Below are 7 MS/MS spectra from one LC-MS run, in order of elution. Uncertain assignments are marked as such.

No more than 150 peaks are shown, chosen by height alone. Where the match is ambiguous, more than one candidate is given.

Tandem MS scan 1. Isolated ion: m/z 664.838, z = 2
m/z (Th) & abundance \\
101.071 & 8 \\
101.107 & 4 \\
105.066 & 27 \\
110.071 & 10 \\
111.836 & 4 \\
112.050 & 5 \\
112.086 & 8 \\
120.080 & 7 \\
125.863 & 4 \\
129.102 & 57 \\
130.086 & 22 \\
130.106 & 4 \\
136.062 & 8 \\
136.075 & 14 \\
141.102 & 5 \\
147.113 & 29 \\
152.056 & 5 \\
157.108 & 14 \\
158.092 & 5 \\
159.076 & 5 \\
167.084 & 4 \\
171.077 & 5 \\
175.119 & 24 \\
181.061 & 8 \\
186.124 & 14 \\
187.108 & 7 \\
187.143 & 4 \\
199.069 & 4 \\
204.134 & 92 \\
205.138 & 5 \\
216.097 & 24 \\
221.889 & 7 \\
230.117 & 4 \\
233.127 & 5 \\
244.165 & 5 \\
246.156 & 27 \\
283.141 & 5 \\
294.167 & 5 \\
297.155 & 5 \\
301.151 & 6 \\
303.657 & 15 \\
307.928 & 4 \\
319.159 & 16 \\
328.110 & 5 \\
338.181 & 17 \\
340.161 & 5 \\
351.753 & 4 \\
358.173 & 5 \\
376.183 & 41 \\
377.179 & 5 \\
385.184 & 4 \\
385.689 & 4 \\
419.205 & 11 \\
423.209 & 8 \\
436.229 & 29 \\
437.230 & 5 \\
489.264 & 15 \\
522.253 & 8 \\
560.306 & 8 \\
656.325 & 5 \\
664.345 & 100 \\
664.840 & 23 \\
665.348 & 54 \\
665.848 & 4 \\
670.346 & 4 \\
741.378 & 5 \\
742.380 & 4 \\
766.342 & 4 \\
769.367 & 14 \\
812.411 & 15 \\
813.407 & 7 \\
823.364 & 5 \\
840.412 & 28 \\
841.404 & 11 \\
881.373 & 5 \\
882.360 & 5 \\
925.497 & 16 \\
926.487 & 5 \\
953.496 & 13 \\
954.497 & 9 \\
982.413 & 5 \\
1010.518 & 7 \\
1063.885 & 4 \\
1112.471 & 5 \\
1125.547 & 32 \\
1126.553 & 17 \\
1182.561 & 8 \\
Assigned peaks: 147.113 [y1]; 204.134 [y2]; 319.159 [y3]; 376.183 [y4]; 489.264 [y5]; 560.306 [y6]; 294.167 [b2]; 423.209 [b3]; 769.367 [b7]; 385.184 [b7^2]; 840.412 [b8]; 953.496 [b9]; 1010.518 [b10]; 1125.547 [b11]; 1182.561 [b12]; 129.102 [y1-H2O]; 130.086 [y1-NH3]; 186.124 [y2-H2O]; 187.108 [y2-NH3]; 301.151 [y3-H2O]; 358.173 [y4-H2O]; 741.378 [a7]; 812.411 [a8]; 925.497 [a9]; 656.325 [p-NH3^2]; 664.840 [p^2]; 101.107 [Imm-K]; 110.071 [Imm-H]; 112.086 [Imm-R-NH3]; 120.080 [Imm-F]; 130.106 [y1-H2O M+1]; 205.138 [y2 M+1]; 742.380 [a7 M+1]; 954.497 [b9 M+1]; 1126.553 [b11 M+1]
ID: RHEGFAAALGDGK, very strong, 99%
PTMs: none | Elemental formula: C57H89N19O18 | Explained intensity: 50% | Backbone bonds with an ion: 8 of 12 | Measured neutral mass: 1327.661 Da

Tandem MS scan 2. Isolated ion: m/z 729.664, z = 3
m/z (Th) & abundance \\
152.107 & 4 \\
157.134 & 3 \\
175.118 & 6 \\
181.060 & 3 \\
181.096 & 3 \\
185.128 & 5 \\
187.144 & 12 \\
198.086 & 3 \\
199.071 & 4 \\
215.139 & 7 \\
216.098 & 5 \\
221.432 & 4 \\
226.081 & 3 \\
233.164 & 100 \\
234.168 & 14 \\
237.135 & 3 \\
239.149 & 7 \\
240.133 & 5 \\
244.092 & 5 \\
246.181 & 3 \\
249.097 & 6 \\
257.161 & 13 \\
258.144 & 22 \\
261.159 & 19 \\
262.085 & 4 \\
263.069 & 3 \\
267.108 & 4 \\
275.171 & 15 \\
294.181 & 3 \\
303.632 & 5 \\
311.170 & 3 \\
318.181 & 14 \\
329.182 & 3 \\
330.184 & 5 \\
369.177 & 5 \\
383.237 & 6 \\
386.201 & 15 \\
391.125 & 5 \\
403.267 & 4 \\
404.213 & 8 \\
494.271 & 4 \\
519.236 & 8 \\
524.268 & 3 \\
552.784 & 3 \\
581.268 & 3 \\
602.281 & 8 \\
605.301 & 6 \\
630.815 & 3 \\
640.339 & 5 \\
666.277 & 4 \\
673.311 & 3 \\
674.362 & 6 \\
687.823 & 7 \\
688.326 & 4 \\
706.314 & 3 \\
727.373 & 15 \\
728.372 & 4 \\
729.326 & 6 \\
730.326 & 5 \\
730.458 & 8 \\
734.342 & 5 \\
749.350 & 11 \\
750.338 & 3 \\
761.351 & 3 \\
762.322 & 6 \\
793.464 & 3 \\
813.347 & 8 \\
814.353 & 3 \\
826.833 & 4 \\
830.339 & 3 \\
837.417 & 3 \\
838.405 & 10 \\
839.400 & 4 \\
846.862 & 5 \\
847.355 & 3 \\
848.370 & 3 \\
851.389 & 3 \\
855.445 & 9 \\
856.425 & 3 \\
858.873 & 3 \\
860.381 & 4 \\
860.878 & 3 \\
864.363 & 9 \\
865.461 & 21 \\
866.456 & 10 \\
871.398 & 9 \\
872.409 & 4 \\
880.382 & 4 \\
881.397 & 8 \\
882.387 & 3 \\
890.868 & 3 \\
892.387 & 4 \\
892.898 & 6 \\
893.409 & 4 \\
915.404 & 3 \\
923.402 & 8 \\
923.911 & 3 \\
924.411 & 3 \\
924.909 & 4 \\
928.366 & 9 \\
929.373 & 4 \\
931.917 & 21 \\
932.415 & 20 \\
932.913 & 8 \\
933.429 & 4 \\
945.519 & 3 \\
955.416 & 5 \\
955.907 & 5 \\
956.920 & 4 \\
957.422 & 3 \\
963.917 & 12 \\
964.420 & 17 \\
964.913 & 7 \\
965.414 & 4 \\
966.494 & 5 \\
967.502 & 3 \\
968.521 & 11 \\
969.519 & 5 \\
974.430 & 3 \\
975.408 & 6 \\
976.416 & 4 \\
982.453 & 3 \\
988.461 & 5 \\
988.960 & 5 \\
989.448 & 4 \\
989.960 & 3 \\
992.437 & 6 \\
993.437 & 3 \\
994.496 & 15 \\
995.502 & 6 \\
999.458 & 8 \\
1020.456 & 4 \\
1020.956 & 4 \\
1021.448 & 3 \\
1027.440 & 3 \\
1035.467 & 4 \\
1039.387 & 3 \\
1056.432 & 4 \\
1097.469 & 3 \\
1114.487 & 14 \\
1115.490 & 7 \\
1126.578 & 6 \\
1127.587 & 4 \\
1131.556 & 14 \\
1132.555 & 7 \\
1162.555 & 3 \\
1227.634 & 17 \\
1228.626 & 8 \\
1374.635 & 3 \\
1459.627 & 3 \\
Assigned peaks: 275.171 [y2]; 404.213 [y3]; 519.236 [y4]; 666.277 [y5]; 813.347 [y6]; 928.366 [y7]; 1056.432 [y8]; 963.917 [y15^2]; 1020.456 [y16^2]; 261.159 [b2]; 318.181 [b3]; 865.461 [b7]; 994.496 [b8]; 1131.556 [b9]; 1374.635 [b11]; 687.823 [b11^2]; 761.351 [b12^2]; 892.387 [b14^2]; 257.161 [y2-H2O]; 258.144 [y2-NH3]; 386.201 [y3-H2O]; 602.281 [y5-CH4SO]; 749.350 [y6-CH4SO]; 1039.387 [y8-NH3]; 931.917 [y15-CH4SO^2]; 955.416 [y15-NH3^2]; 988.461 [y16-CH4SO^2]; 233.164 [a2]; 216.098 [internal-QD-CO]; 244.092 [internal-QD]; 249.097 [internal-EH-H2O]; 263.069 [internal-M[+15.9949]D]; 267.108 [internal-EH]; 234.168 [a2 M+1]; 688.326 [b11^2 M+1]; 814.353 [y6 M+1]; 929.373 [y7 M+1]; 932.415 [y15-CH4SO^2 M+1]; 932.913 [y15-CH4SO^2 M+2]; 964.420 [y15^2 M+1]; 988.960 [y16-CH4SO^2 M+1]; 995.502 [b8 M+1]; 1020.956 [y16^2 M+1]; 1021.448 [y16^2 M+2]; 1132.555 [b9 M+1]
ID: FLGLYRDEHQDFM[+15.9949]DEQK, very strong, 99%
PTMs: oxidation on M13 | Elemental formula: C96H139N25O32S | Explained intensity: 49% | Backbone bonds with an ion: 12 of 16 | Measured neutral mass: 2185.970 Da

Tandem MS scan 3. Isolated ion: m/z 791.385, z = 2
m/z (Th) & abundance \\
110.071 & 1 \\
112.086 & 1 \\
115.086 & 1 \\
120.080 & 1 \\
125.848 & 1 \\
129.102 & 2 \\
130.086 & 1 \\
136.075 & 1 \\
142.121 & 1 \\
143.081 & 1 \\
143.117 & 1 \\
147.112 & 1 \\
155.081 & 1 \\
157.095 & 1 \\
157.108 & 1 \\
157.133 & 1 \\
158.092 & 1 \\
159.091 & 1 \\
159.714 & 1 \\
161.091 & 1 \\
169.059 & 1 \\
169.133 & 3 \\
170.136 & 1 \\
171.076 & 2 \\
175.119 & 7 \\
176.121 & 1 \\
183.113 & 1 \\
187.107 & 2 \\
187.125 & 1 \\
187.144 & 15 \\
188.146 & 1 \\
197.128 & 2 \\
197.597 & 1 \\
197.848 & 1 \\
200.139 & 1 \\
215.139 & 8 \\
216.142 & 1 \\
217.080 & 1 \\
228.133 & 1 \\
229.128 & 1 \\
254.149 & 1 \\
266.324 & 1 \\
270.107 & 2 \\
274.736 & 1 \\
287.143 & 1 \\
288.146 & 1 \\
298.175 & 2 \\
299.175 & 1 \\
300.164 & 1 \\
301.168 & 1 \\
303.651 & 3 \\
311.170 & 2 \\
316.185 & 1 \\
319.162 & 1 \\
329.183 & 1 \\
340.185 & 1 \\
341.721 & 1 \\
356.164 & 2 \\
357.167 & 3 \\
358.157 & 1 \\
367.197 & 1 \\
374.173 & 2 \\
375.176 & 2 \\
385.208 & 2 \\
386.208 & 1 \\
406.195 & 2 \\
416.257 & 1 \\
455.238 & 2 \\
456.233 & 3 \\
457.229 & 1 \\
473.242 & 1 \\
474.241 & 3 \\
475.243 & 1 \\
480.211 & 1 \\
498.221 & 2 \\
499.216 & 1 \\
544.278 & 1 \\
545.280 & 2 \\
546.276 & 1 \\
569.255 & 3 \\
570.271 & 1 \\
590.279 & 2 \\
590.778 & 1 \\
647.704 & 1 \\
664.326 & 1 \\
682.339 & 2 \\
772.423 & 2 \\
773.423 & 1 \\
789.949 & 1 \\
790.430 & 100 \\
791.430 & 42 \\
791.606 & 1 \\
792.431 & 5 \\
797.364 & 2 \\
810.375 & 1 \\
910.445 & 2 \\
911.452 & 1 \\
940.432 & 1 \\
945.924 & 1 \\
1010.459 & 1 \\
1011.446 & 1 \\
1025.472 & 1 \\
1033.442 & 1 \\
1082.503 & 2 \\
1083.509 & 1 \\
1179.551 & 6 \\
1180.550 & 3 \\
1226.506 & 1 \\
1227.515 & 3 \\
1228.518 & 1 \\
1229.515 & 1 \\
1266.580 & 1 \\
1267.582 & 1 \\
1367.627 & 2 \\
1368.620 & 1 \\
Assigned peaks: 147.112 [y1]; 319.162 [y3]; 406.195 [y4]; 569.255 [y5]; 682.339 [y6]; 797.364 [y7]; 910.445 [y8]; 1025.472 [y9]; 1082.503 [y10]; 1179.551 [y11]; 590.279 [y11^2]; 1266.580 [y12]; 1367.627 [y13]; 215.139 [b2]; 316.185 [b3]; 129.102 [y1-H2O]; 130.086 [y1-NH3]; 664.326 [y6-H2O]; 197.128 [b2-H2O]; 298.175 [b3-H2O]; 385.208 [b4-H2O]; 187.144 [a2]; 155.081 [internal-PG]; 270.107 [internal-PGD]; 457.229 [internal-DLDI]; 498.221 [internal-PGDLD]; 136.075 [Imm-Y]; 188.146 [a2 M+1]; 216.142 [b2 M+1]; 386.208 [b4-H2O M+1]; 590.778 [y11^2 M+1]; 911.452 [y8 M+1]; 1083.509 [y10 M+1]; 1180.550 [y11 M+1]; 1267.582 [y12 M+1]; 1368.620 [y13 M+1]
ID: TLTSPGDLDIYSGDK, very strong, 99%
PTMs: none | Elemental formula: C68H108N16O27 | Explained intensity: 25% | Backbone bonds with an ion: 12 of 14 | Measured neutral mass: 1580.755 Da

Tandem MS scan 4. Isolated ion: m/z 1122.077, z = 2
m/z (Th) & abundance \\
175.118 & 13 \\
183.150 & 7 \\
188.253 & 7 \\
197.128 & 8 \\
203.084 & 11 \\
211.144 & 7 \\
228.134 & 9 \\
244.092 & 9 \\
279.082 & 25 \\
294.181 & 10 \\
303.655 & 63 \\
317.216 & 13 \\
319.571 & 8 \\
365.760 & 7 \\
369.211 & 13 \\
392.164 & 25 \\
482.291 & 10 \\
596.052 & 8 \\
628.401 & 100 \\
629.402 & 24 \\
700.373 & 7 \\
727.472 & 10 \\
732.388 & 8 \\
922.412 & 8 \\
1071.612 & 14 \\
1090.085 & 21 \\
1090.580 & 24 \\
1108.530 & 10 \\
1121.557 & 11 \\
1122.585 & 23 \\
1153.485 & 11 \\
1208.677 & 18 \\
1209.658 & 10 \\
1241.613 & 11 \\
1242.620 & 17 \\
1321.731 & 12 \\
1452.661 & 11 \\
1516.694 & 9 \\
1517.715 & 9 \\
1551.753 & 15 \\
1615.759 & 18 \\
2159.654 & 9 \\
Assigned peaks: 317.216 [y3]; 628.401 [y6]; 727.472 [y7]; 1071.612 [y10]; 1208.677 [y11]; 279.082 [b2]; 392.164 [b3]; 922.412 [b8]; 1516.694 [b13]; 1615.759 [b14]; 1551.753 [b14-CH4SO]; 1090.085 [p-CH4SO^2]; 197.128 [internal-VP]; 244.092 [internal-QD]; 369.211 [internal-AVPT]; 629.402 [y6 M+1]; 1090.580 [p-CH4SO^2 M+1]
ID: MM[+15.9949]ITSQDVLHSWAVPTLGLK, weak, 45%; M[+15.9949]MITSQDVLHSWAVPTLGLK, weak, 45%
Too few site-determining ions to place the modification firmly.
Measured neutral mass: 2242.139 Da

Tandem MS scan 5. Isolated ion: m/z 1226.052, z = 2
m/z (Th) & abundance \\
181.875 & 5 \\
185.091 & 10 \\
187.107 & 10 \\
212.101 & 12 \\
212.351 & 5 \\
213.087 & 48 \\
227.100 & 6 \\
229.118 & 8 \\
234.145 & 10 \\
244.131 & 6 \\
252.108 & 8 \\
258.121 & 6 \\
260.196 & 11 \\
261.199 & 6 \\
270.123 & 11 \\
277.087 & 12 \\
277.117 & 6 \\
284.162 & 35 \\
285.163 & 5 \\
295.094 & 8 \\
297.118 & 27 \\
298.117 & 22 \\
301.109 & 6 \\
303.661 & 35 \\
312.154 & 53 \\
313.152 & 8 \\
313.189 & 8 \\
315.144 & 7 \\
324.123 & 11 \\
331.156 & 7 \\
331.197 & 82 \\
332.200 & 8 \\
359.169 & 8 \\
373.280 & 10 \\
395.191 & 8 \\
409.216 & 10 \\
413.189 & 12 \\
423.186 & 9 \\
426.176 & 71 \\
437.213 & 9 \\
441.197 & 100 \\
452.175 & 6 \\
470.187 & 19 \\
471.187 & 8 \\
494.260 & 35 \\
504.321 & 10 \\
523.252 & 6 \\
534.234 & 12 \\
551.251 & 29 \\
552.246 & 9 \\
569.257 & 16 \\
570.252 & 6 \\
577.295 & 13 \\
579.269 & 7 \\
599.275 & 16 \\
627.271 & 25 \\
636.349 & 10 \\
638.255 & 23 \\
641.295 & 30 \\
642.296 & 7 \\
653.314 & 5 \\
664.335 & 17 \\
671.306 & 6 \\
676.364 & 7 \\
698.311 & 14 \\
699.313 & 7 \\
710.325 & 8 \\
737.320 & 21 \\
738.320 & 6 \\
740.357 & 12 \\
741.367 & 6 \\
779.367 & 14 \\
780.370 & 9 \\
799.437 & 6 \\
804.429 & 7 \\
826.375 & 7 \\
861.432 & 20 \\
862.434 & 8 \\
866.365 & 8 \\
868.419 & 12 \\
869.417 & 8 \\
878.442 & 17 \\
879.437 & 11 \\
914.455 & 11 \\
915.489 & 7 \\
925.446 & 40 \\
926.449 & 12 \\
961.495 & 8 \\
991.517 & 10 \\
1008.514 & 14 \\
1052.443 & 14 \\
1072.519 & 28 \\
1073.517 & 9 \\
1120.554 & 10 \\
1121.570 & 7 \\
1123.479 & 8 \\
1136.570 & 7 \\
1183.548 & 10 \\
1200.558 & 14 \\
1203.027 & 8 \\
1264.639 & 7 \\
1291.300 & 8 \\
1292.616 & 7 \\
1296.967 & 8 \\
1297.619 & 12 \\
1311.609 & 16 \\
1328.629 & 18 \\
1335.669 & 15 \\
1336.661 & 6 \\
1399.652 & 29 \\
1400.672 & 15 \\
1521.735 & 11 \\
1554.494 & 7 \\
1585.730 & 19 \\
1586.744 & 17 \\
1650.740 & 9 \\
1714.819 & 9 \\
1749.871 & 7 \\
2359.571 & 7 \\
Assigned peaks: 234.145 [y2]; 331.197 [y3]; 494.260 [y4]; 641.295 [y5]; 740.357 [y6]; 868.419 [y8]; 925.446 [y9]; 1072.519 [y10]; 1200.558 [y11]; 1328.629 [y12]; 1399.652 [y13]; 1585.730 [y14]; 298.117 [b2]; 426.176 [b3]; 638.255 [b5]; 737.320 [b6]; 866.365 [b7]; 1052.443 [b8]; 1123.479 [b9]; 313.189 [y3-H2O]; 577.295 [y5-CH4SO]; 676.364 [y6-CH4SO]; 1008.514 [y10-CH4SO]; 1136.570 [y11-CH4SO]; 1183.548 [y11-NH3]; 1311.609 [y12-NH3]; 1335.669 [y13-CH4SO]; 1521.735 [y14-CH4SO]; 270.123 [a2]; 312.154 [internal-PDV]; 441.197 [internal-PDVE]; 627.271 [internal-PDVEW]; 698.311 [internal-PDVEWA]; 332.200 [y3 M+1]; 642.296 [y5 M+1]; 699.313 [internal-PDVEWA M+1]; 738.320 [b6 M+1]; 741.367 [y6 M+1]; 869.417 [y8 M+1]; 926.449 [y9 M+1]; 1073.517 [y10 M+1]; 1336.661 [y13-CH4SO M+1]; 1586.744 [y14 M+1]
ID: [-17.0265]-QWQPDVEWAQQFGGAVM[+15.9949]YPSK, very strong, 99%
PTMs: cyclisation to pyroglutamate on the N-terminus and oxidation on M17 | Elemental formula: C113H155N27O33S | Explained intensity: 52% | Backbone bonds with an ion: 16 of 20 | Measured neutral mass: 2450.089 Da

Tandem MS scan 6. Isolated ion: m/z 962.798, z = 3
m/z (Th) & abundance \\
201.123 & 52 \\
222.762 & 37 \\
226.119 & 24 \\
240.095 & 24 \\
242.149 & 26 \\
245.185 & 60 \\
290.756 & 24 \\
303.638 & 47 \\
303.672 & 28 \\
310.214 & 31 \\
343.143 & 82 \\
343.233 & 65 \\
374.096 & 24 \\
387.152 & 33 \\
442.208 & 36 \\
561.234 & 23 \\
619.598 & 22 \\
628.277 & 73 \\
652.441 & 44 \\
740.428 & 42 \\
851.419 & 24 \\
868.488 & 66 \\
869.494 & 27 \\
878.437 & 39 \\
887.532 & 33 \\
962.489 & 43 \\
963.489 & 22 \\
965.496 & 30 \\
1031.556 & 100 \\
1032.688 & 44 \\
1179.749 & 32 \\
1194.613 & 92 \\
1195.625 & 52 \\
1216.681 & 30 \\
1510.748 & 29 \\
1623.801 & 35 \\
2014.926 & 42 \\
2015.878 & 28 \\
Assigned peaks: 245.185 [y2]; 740.428 [b6]; 868.488 [b7]; 1031.556 [b8]; 1194.613 [b9]; 1510.748 [b12]; 2014.926 [b16]; 343.143 [internal-PMN]; 442.208 [internal-PMNV]; 628.277 [internal-PMNVAD]; 869.494 [b7 M+1]; 1195.625 [b9 M+1]
ID: ILRDIEQYYSTQIDEM[+15.9949]PMNVADLI, weak, 60%; ILRDIEQYYSTQIDEMPM[+15.9949]NVADLI, very weak, 30%
Too few site-determining ions to place the modification firmly.
Measured neutral mass: 2885.372 Da

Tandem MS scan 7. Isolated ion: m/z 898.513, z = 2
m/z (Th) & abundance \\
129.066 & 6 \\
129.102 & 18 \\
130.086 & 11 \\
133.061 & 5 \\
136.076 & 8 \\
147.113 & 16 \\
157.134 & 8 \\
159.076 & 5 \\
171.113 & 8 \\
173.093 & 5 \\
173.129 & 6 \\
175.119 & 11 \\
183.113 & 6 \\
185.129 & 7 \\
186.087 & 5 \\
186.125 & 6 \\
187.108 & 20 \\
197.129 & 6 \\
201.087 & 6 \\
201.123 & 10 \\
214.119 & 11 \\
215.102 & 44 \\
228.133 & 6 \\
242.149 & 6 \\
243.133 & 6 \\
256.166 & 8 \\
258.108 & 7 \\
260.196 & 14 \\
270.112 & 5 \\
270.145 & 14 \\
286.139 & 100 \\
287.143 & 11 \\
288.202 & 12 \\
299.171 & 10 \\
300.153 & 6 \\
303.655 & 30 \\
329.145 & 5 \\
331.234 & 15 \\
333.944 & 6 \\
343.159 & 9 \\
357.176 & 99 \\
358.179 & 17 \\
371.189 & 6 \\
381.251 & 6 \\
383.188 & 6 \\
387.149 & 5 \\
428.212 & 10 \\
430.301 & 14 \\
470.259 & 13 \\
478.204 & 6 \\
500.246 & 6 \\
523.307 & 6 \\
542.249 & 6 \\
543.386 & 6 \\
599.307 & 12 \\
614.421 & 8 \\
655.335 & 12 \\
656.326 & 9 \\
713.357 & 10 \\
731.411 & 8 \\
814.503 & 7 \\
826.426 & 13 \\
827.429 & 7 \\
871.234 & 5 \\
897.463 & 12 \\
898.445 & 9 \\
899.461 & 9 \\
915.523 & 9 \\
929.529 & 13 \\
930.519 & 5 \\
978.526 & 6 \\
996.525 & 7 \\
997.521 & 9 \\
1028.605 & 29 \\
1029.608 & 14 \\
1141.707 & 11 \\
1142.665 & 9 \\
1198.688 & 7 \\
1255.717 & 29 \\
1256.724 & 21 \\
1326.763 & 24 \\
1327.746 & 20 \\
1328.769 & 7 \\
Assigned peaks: 147.113 [y1]; 260.196 [y2]; 331.234 [y3]; 430.301 [y4]; 543.386 [y5]; 614.421 [y6]; 814.503 [y8]; 929.529 [y9]; 1028.605 [y10]; 1198.688 [y12]; 1255.717 [y13]; 1326.763 [y14]; 215.102 [b2]; 286.139 [b3]; 357.176 [b4]; 470.259 [b5]; 655.335 [b8]; 129.102 [y1-H2O]; 130.086 [y1-NH3]; 187.108 [a2]; 129.066 [internal-AG]; 157.134 [internal-AI-CO]; 171.113 [internal-VA]; 173.093 [internal-AE-CO]; 185.129 [internal-AI]; 186.087 [internal-AGG]; 201.087 [internal-AE]; 228.133 [internal-GGL]; 242.149 [internal-VAA]; 256.166 [internal-AAI]; 299.171 [internal-IAGG]; 387.149 [internal-DAEA]; 287.143 [b3 M+1]; 358.179 [b4 M+1]; 1029.608 [y10 M+1]; 1256.724 [y13 M+1]
ID: DVAAIAGGLVDAEALVALK, very strong, 99%
PTMs: none | Elemental formula: C80H138N20O26 | Explained intensity: 62% | Backbone bonds with an ion: 16 of 18 | Measured neutral mass: 1795.011 Da

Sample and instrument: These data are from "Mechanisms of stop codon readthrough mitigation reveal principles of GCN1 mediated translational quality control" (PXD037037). Species in the dataset: Caenorhabditis elegans and Homo sapiens. The enzyme used for digestion was trypsin. Instrument: Q Exactive HF (fragmentation by HCD).